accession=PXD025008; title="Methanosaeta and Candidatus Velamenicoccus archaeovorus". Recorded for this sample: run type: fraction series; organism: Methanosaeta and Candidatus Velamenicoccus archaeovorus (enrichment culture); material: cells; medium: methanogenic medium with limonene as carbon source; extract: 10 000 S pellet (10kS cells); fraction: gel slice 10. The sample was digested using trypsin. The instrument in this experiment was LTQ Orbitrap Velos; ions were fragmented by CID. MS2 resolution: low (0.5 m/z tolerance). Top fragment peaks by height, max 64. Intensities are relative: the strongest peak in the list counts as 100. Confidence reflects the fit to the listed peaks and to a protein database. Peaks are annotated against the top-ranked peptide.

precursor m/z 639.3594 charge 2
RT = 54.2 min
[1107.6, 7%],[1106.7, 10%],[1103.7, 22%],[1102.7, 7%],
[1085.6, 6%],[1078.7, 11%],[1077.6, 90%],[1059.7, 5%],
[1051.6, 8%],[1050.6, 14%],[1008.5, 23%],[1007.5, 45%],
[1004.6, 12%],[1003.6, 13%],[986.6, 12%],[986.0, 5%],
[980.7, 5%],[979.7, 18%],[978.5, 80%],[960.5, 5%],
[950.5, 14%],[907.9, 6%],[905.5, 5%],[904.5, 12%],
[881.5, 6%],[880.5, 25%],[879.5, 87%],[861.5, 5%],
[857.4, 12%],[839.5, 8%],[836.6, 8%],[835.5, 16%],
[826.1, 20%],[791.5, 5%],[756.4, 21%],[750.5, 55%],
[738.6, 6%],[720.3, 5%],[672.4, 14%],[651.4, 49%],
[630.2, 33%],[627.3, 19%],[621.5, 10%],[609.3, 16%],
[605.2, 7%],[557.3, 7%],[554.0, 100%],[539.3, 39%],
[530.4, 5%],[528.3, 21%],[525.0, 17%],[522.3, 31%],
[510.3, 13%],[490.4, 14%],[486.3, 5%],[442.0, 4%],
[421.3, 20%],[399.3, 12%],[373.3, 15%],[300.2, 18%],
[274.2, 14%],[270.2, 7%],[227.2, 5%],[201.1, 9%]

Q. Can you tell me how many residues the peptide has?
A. 11 residues long.

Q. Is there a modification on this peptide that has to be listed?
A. No modifications to list.

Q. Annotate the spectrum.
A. y9 at 1077.6, y7 at 879.5, y8 at 978.5, y6 at 750.5, y5 at 651.4, y9^2 at 539.3, parent-18^2 at 630.2, y4 at 522.3, y7 13C at 880.5, b10 at 1103.7, b5 at 528.3, b7 at 756.4, y3 at 421.3, b6 at 627.3, b3 at 300.2, y8 13C at 979.7, b6-18 at 609.3, y2 at 274.2, b5-18 at 510.3, b4 at 399.3, b9-18 at 986.6, b8 at 857.4, y9 13C at 1078.7, b2 at 201.1, b8-18 at 839.5, b10-18 at 1085.6, y9-18^2 at 530.4, y8-18 at 960.5, y7-18 at 861.5, y9-18 at 1059.7

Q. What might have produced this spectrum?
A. TVVVEVETFVR - 99%

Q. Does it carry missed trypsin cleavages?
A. None present.

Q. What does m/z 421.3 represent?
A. Assignment for m/z 421.3: y3, i.e. the last 3 residues (FVR), charge 1+.